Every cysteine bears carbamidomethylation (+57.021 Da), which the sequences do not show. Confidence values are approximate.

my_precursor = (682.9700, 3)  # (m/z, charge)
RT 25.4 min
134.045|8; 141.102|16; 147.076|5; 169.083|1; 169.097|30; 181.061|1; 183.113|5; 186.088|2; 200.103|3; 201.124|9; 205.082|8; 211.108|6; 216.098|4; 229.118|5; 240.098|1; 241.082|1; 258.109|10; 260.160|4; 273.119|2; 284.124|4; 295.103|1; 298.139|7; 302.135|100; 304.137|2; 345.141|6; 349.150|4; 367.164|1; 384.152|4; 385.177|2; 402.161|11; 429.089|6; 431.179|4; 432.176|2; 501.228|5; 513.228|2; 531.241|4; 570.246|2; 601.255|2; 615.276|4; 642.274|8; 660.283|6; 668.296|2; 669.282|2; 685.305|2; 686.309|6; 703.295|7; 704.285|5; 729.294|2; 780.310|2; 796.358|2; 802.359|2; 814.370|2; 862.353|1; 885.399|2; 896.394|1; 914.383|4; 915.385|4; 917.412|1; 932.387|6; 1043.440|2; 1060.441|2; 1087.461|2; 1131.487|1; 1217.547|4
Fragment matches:
134.045  y1
205.082  y2
302.135  y3
431.179  y4
703.295  y7
802.359  y8
229.118  b2
531.241  b5
660.283  b6
932.387  b9
1060.441  b10
1131.487  b11
284.124  y3-H2O
211.108  b2-H2O
298.139  b3-H2O
385.177  b4-H2O
513.228  b5-H2O
642.274  b6-H2O
914.383  b9-H2O
1043.440  b10-NH3
201.124  a2
141.102  internal PA-CO
169.097  internal PA
186.088  internal NA
200.103  internal AQ
216.098  internal SQ
240.098  internal QE-H2O
258.109  internal QE
273.119  internal SNA
345.141  internal SQE
402.161  internal ESNA
432.176  internal SSQE
915.385  b9-H2O isotope
Leading candidate: EVSSQESNAQANVGSQEPAD
Reliability: 99%
PTMs: none | Formula: C80H127N25O38 | Monoisotopic mass: 2045.8774 Da | Precursor error: +5.3 ppm | Intensity explained: 77% | Bond coverage: 12 of 19 | Species: Homo sapiens | Observed mass: 2045.888 Da | Order not fixed by the main ion series: E1-V2, S3-Q5, S7-A9, G14-Q16

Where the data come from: Sample source (organism): Homo sapiens. Which fragmentation method? HCD.